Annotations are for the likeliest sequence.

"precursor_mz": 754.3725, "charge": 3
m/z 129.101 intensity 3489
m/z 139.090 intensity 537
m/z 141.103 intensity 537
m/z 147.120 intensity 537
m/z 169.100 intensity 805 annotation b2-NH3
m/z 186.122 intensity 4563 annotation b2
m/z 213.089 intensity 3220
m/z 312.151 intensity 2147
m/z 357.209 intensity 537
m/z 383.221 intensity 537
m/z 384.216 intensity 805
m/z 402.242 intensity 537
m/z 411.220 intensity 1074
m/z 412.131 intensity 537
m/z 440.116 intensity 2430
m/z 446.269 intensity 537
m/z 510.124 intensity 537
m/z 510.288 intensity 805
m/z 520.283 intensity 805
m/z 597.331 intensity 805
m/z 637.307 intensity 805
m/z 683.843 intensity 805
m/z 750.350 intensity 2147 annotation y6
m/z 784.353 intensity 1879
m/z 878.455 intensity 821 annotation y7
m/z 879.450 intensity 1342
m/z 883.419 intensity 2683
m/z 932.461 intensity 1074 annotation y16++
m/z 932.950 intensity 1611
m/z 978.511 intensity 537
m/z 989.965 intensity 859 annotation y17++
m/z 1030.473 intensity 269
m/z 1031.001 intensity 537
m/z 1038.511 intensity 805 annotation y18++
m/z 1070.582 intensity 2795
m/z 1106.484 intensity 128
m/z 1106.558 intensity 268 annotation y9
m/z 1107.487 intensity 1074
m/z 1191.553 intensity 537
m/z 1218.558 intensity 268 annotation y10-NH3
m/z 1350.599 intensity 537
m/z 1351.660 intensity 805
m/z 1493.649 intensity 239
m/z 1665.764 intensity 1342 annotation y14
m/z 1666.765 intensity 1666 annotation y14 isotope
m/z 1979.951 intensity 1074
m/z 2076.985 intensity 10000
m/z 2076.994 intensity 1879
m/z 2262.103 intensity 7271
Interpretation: GKPDVVVSEDEEVKNFNEAR
Certainty: good
Could also be: n/a
Monoisotopic mass: 2260.0972 Da
Precursor mass error: -0.7 ppm
Explained intensity: 20%
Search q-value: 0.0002
Precursor neutral mass: 2260.096 Da

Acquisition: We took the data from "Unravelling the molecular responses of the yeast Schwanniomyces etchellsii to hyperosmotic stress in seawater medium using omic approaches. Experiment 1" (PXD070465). Recorded for this sample: organism: Schwanniomyces etchellsii; strain: CECT 11406; material: yeast cells. Cleavage enzyme: trypsin. Tandem mass spectra were obtained on TripleTOF 6600+.